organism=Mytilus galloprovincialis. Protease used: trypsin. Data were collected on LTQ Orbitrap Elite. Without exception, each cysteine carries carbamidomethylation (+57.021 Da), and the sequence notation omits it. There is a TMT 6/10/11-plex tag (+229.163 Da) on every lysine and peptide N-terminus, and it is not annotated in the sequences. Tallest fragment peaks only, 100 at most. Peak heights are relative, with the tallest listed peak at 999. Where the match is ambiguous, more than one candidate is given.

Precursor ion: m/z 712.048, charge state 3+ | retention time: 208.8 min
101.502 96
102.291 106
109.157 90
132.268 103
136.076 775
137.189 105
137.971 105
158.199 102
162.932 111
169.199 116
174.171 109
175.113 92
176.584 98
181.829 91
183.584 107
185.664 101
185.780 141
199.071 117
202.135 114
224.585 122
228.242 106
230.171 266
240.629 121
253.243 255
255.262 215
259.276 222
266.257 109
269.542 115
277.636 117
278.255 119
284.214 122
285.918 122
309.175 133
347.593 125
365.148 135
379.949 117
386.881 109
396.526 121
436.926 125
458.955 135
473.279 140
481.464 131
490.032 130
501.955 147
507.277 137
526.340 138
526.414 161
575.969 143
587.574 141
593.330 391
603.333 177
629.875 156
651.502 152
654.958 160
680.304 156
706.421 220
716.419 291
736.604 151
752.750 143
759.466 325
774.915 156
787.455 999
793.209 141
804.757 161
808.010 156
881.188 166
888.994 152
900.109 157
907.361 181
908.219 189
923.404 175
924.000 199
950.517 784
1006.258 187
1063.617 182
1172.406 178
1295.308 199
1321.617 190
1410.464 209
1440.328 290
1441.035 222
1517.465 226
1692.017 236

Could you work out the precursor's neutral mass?
2133.122 Da [(m/z − 1.00728) × 3].

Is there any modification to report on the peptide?
No reportable modification.

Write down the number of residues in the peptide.
Residues: 14.

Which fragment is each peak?
ion	m/z
b5+	787.455
b6+	950.517
imm. Y	136.076
y3+	593.330
a5+	759.466
b4+	716.419
whole tag	230.171
y4+	706.421
b7+	1063.617
b3+	603.333

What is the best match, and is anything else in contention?
FPELAYIYSDLGCK
Confidence in the match: secure
Next best: n/a

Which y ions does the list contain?
y3 and y4.

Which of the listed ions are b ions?
b3, b4, b5, b6 and b7.

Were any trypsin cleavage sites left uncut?
None were missed.